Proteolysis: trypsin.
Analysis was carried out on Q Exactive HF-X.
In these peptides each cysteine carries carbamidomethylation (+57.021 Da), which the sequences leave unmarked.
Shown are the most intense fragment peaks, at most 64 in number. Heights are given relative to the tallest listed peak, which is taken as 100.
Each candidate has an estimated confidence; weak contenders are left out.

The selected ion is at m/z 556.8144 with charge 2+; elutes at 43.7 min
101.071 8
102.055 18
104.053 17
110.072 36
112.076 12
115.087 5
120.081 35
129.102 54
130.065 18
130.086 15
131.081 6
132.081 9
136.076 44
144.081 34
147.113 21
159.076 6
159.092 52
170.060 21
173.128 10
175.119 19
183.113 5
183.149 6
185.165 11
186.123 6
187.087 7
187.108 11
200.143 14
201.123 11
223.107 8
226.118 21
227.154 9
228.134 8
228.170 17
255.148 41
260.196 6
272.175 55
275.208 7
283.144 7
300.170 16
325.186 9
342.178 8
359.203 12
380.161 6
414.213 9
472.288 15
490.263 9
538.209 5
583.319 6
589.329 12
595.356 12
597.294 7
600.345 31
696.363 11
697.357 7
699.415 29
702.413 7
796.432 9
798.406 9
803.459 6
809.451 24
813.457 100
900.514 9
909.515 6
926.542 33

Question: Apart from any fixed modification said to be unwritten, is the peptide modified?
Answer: No, none to report.

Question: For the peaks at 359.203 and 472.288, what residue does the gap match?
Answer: Gap 113.085: leucine or isoleucine (L/I), residue mass 113.084.

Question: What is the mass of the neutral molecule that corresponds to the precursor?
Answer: 1111.614 Da, obtained as 2 × (m/z − 1.00728).

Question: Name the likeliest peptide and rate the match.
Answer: WLNVQLSPR, 99%

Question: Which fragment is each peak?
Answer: 813.457 [y7], 272.175 [y2], 159.092 [immonium W], 255.148 [y2-NH3], 926.542 [y8], 600.345 [y5], 699.415 [y6], 175.119 [y1], 300.170 [b2], 472.288 [y4], 359.203 [y3], 201.123 [LS internal], 173.128 [LS-CO internal], 796.432 [y7-NH3], 414.213 [b3], 342.178 [y3-NH3], 101.071 [immonium Q], 228.134 [y4-NH3++], 583.319 [y5-NH3], 909.515 [y8-NH3], 183.113 [LS-H2O internal]

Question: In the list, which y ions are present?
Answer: y1, y2, y3, y4, y5, y6, y7 and y8.

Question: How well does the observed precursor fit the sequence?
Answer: Theory gives m/z 556.8142; the error is then +0.4 ppm.